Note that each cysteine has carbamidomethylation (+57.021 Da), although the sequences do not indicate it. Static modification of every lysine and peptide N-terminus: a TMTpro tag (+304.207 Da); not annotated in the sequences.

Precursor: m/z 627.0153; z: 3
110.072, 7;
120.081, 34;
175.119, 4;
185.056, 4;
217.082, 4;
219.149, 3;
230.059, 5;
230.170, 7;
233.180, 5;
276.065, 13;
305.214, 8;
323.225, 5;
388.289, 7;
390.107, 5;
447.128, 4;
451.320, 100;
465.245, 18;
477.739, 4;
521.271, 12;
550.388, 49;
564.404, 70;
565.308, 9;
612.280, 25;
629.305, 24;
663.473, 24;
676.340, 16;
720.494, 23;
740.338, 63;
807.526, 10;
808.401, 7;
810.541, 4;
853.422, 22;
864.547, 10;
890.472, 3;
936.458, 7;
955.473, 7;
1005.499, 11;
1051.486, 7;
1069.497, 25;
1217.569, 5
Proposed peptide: CM[Oxidation]QLTDFVLK 99%
Theoretical neutral mass: 1878.0240 Da | Precursor error: +0.0 ppm | Matched intensity: 66% | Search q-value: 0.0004 | Protein's organism: Python bivittatus
Fragment ions:
451.320: y1
564.404: y2
740.338: b3
120.081: imm. F
1069.497: b6
612.280: b2
663.473: y3
853.422: b4
465.245: b1
676.340: b3-CH4SO
1005.499: b6-CH4SO
305.214: whole tag
936.458: b5-H2O
1051.486: b6-H2O
810.541: y4
217.082: internal TD
890.472: b5-CH4SO

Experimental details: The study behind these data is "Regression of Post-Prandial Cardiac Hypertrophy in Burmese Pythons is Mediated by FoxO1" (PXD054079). The biological material was derived from Python bivittatus. Sample details: material: heart ventricle tissue; mixed: pooled feeding timepoints (TMT multiplex). Proteins were subjected to digestion with trypsin. Mass spectrometer used: Q Exactive HF-X. Fragment m/z values are singly charged equivalents where a charge could be assigned, and as recorded otherwise.